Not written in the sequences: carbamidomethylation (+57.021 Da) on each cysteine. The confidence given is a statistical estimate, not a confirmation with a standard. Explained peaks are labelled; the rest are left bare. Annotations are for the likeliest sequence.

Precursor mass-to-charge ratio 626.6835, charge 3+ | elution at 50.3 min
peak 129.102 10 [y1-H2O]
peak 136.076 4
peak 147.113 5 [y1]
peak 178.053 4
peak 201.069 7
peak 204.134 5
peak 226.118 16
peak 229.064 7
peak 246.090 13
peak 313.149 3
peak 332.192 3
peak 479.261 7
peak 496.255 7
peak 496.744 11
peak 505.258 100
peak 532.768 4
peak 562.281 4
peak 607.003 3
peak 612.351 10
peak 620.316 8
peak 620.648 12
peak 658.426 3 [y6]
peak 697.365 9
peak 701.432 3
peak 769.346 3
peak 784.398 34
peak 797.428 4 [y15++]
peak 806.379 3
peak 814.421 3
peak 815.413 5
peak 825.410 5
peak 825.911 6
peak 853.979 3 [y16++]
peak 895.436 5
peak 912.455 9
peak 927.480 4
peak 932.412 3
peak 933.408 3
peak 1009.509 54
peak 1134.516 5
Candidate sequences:
1. K[Carbamyl]LDEAVAEAHLGKLNVK: very weak
2. KLDEAVAEAHLGK[Carbamyl]LNVK: very weak
Positional isomers that this scan does not fully resolve.
Observed mass: 1877.029 Da

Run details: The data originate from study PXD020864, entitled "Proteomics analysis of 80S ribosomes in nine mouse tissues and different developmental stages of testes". The sample is from Mus musculus. For digestion, trypsin was used. Fragmentation: HCD; instrument: Orbitrap Fusion Lumos.